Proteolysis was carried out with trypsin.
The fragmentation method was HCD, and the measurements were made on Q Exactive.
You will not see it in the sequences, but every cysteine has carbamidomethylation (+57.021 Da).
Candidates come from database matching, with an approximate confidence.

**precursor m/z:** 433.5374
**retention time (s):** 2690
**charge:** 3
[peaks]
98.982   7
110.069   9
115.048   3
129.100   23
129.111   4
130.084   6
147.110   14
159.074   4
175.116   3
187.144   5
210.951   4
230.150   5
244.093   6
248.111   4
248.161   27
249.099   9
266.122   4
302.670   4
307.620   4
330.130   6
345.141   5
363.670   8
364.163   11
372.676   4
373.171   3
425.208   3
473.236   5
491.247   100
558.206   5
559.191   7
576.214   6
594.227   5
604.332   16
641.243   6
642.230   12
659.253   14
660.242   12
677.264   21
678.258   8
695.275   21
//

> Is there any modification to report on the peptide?
Yes, it carries cyclisation to pyroglutamate on the N-terminus.

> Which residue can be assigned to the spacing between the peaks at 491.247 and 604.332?
The residue matching the gap of 113.085 is leucine or isoleucine (L/I), residue mass 113.084.

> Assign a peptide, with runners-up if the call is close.
#1 (-17.03)-QHSNGSTIGGETK | 0.99

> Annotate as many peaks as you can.
491.247  y5
248.161  y2
677.264  b7-H2O
695.275  b7
604.332  y6
249.099  b2
110.069  immonium H
576.214  b6-H2O
244.093  int(GGE)
230.150  y2-H2O
345.141  int(GGET)
594.227  b6
473.236  y5-H2O
302.670  y6^2

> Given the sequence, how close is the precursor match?
Calculated m/z: 433.5372; error: +0.4 ppm.